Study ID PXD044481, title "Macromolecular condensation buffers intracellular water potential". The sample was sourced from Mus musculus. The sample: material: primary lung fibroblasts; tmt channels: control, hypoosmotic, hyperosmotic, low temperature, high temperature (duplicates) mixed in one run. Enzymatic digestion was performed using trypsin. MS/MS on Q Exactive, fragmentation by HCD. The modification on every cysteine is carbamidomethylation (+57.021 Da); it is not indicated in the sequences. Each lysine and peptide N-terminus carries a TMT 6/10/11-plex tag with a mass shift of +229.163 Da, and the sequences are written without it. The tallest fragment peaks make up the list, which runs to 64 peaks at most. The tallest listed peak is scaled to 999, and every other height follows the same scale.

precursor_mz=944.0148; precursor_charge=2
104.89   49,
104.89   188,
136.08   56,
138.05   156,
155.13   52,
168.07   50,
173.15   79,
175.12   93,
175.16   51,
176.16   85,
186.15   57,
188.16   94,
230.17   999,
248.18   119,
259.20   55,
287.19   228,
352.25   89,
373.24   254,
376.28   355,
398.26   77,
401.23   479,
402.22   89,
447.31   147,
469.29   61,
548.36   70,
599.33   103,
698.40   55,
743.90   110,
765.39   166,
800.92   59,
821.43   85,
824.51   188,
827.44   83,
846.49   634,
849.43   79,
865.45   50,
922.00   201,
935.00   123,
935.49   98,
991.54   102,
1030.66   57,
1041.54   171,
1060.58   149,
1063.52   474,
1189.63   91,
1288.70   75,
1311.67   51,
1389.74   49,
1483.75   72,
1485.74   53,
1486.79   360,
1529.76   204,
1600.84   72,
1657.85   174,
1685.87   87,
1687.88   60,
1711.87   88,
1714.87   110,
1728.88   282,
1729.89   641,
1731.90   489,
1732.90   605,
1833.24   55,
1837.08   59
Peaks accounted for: 230.17 [tag ion] | 401.23 [b2] | 1063.52 [b8] | 1486.79 [y11] | 376.28 [y1] | 373.24 [a2] | 287.19 [b1] | 824.51 [y5] | 1060.58 [y7] | 447.31 [y2] | 935.00 [precursor-H2O++] | 743.90 [y11++] | 599.33 [b4] | 1189.63 [y8] | 827.44 [b6] | 1288.70 [y9] | 1600.84 [y12] | 548.36 [y3] | 800.92 [y12++] | 136.08 [Y immonium] | 259.20 [a1] | 698.40 [b5] | 1389.74 [y10]
Best match: GNPTVEVDLYTAK plus a sodium ion in place of a proton (+21.982 Da), site not determined (0.90)
Observed mass: 1886.015 Da